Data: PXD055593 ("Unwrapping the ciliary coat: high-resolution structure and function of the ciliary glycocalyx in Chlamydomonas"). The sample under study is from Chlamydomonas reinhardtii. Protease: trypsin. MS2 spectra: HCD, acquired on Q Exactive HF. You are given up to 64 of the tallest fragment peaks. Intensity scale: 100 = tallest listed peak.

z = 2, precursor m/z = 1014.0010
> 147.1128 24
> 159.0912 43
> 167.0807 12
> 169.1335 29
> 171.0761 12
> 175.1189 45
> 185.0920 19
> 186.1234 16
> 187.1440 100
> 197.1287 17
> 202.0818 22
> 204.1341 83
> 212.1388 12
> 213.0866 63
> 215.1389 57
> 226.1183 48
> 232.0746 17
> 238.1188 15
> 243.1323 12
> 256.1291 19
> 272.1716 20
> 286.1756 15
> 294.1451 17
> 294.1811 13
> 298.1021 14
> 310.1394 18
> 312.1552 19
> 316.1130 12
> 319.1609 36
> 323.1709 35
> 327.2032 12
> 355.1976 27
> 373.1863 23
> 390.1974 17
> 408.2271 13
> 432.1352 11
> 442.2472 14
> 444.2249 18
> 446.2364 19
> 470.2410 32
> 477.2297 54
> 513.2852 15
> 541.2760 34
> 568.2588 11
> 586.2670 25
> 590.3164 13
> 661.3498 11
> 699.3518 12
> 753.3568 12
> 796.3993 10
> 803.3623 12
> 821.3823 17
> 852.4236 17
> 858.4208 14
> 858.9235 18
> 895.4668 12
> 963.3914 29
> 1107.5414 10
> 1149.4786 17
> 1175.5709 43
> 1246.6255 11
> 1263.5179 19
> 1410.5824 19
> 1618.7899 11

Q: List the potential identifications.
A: VPDPPQFAPSAVC[Carbamidomethyl]AISADGK
Reliability: 0.99

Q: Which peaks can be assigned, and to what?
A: y(1) = 147.1128, a(2) = 169.1335, y(2)-H2O = 186.1234, b(2) = 197.1287, y(2) = 204.1341, int APS-H2O = 238.1188, int APS = 256.1291, b(3)-H2O = 294.1451, int PDP = 310.1394, b(3) = 312.1552, y(3) = 319.1609, int PPQ = 323.1709, int PSAV = 355.1976, int PQF = 373.1863, y(4) = 390.1974, int PQFA = 444.2249, int PPQF = 470.2410, y(5) = 477.2297, int PPQFA = 541.2760, int PSAVC[Carbamidomethyl]A = 586.2670, y(6) = 590.3164, y(7) = 661.3498, y(8) = 821.3823, b(8) = 852.4236, y(17)^2+ = 858.4208, y(17)^2+ isotope = 858.9235, b(11) = 1107.5414, y(12) = 1175.5709, y(16) = 1618.7899

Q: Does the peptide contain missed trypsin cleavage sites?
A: It has none.

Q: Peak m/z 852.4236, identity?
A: At m/z 852.4236 the ion is b(8), which denotes the first 8 residues (VPDPPQFA), charge 1+.